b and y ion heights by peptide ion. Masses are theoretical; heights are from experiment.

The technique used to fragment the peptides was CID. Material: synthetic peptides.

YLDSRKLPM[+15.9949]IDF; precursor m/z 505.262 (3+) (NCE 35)
166.086 / 0.070 y1
277.155 / 0.050 b2
281.113 / 0.040 y2
392.182 / 0.030 b3
438.751 / 0.030 b7(2+)
440.236 / 0.010 y7(2+)
479.214 / 0.030 b4
487.277 / 0.050 b8(2+)
560.795 / 0.040 b9(2+)
561.802 / 0.070 y9(2+)
617.337 / 0.110 b10(2+)
619.316 / 0.310 y10(2+)
635.315 / 0.030 b5
638.285 / 0.020 y5
674.850 / 1.000 b11(2+)
675.858 / 0.310 y11(2+)

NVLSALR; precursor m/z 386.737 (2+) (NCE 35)
175.119 / 0.010 y1
214.119 / 0.350 b2
288.203 / 0.020 y2
327.203 / 0.110 b3
329.716 / 0.010 y6(2+)
359.240 / 0.030 y3
414.235 / 0.020 b4
446.272 / 0.190 y4
559.356 / 1.000 y5

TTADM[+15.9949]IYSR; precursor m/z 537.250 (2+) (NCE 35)
175.119 / 0.160 y1
203.103 / 0.230 b2
262.151 / 0.210 y2
274.140 / 0.020 b3
343.171 / 0.030 y5(2+)
389.167 / 0.070 b4
400.684 / 0.040 y6(2+)
425.214 / 0.430 y3
436.203 / 0.350 y7(2+)
486.726 / 0.140 y8(2+)
649.286 / 0.090 b6
685.334 / 0.180 y5
800.361 / 0.330 y6
812.349 / 0.060 b7
871.398 / 1.000 y7
899.382 / 0.030 b8
972.445 / 0.020 y8

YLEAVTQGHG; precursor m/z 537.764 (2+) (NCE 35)
213.098 / 0.030 y2
250.117 / 0.050 y5(2+)
270.120 / 0.090 y3
277.155 / 0.490 b2
299.651 / 0.020 y6(2+)
398.178 / 0.130 y4
399.691 / 0.050 y8(2+)
406.197 / 0.310 b3
456.233 / 0.160 y9(2+)
477.234 / 0.230 b4
499.226 / 0.680 y5
500.248 / 0.200 b9(2+)
576.303 / 0.340 b5
598.294 / 0.300 y6
669.331 / 0.450 y7
677.350 / 0.080 b6
798.374 / 1.000 y8
805.409 / 0.060 b7
862.430 / 0.010 b8
911.458 / 0.030 y9

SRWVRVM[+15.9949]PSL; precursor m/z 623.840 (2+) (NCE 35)
219.134 / 0.100 y2
244.140 / 0.300 b2
316.187 / 1.000 y3
343.198 / 0.233 b5(2+)
392.732 / 0.133 b6(2+)
430.220 / 0.133 b3
463.222 / 0.100 y4
466.250 / 0.567 b7(2+)
502.273 / 0.133 y8(2+)
514.777 / 0.067 b8(2+)
529.288 / 0.200 b4
558.293 / 0.733 b9(2+)
562.291 / 0.133 y5
580.324 / 0.167 y9(2+)
685.389 / 0.167 b5
718.392 / 0.133 y6
784.458 / 0.100 b6
817.460 / 0.133 y7
931.493 / 0.100 b7
1003.539 / 0.700 y8

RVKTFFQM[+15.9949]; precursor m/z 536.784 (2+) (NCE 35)
166.053 / 0.189 y1
243.163 / 0.014 b4(2+)
256.177 / 0.108 b2
294.112 / 0.203 y2
384.272 / 0.419 b3
390.232 / 0.041 b6(2+)
409.199 / 0.054 y6(2+)
441.180 / 0.473 y3
454.261 / 0.541 b7(2+)
458.733 / 0.014 y7(2+)
485.319 / 0.176 b4
588.249 / 0.162 y4
632.388 / 0.567 b5
689.296 / 0.122 y5
779.456 / 1.000 b6
817.391 / 0.081 y6
907.515 / 0.838 b7
916.460 / 0.054 y7

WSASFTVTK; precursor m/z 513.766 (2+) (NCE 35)
248.160 / 0.182 y2
274.119 / 0.273 b2
345.156 / 0.023 b3
347.229 / 0.091 y3
432.188 / 0.045 b4
448.277 / 0.182 y4
595.345 / 0.136 y5
682.377 / 0.364 y6
753.414 / 1.000 y7
840.446 / 0.295 y8

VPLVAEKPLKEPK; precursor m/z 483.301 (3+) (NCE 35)
197.128 / 0.091 b2
244.166 / 0.296 y2
310.213 / 0.091 b3
356.224 / 0.091 y6(2+)
409.281 / 0.045 b4
417.758 / 0.068 b8(2+)
420.271 / 0.182 y7(2+)
474.300 / 0.023 b9(2+)
520.311 / 0.205 y9(2+)
538.347 / 0.023 b10(2+)
569.845 / 0.273 y10(2+)
602.869 / 0.637 b11(2+)
609.361 / 0.068 b6
626.387 / 1.000 y11(2+)
674.914 / 0.841 y12(2+)
711.440 / 0.068 y6
737.456 / 0.023 b7

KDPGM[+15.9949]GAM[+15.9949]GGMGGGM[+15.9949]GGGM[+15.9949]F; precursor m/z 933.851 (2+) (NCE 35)
484.186 / 0.158 y5
545.239 / 0.210 b5
631.221 / 0.105 y6
673.297 / 0.210 b7
688.243 / 0.210 y7
692.262 / 0.105 b15(2+)
720.772 / 0.053 b16(2+)
745.264 / 0.158 y8
749.283 / 0.105 b17(2+)
777.794 / 0.105 b18(2+)
802.286 / 1.000 y9
820.333 / 0.368 b8
851.312 / 1.000 b19(2+)
877.354 / 0.158 b9
990.348 / 0.105 y11
1047.369 / 0.368 y12
1065.416 / 0.684 b11
1122.438 / 0.263 b12
1179.459 / 0.158 b13
1194.405 / 0.316 y13
1236.481 / 0.105 b14
1322.463 / 0.263 y15
1383.516 / 0.263 b15
1440.537 / 0.158 b16
1497.559 / 0.158 b17
1623.573 / 0.737 y18

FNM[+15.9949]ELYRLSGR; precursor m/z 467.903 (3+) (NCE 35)
175.119 / 0.020 y1
232.140 / 0.020 y2
262.119 / 0.120 b2
294.682 / 0.120 y5(2+)
319.172 / 0.060 y3
376.214 / 0.240 y6(2+)
409.154 / 0.110 b3
432.257 / 0.080 y4
432.756 / 0.340 y7(2+)
485.726 / 0.020 b7(2+)
497.277 / 0.420 y8(2+)
538.197 / 0.020 b4
542.268 / 0.020 b8(2+)
570.795 / 0.850 y9(2+)
585.784 / 0.010 b9(2+)
588.358 / 0.020 y5
614.295 / 0.010 b10(2+)
627.817 / 1.000 y10(2+)
651.281 / 0.030 b5

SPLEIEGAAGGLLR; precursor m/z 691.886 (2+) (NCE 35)
288.203 / 0.050 y2
298.176 / 0.090 b3
401.287 / 0.040 y3
427.219 / 0.380 b4
458.309 / 0.170 y4
478.780 / 0.020 y10(2+)
515.330 / 0.620 y5
540.303 / 0.340 b5
586.367 / 0.490 y6
599.843 / 0.080 y12(2+)
648.370 / 0.090 y13(2+)
657.404 / 0.210 y7
669.345 / 0.440 b6
714.426 / 0.960 y8
726.367 / 0.070 b7
797.404 / 0.210 b8
843.468 / 1.000 y9
868.441 / 0.290 b9
925.463 / 0.070 b10
956.552 / 0.650 y10
982.484 / 0.030 b11
1085.595 / 0.260 y11
1095.568 / 0.060 b12
1198.679 / 0.080 y12
1208.652 / 0.060 b13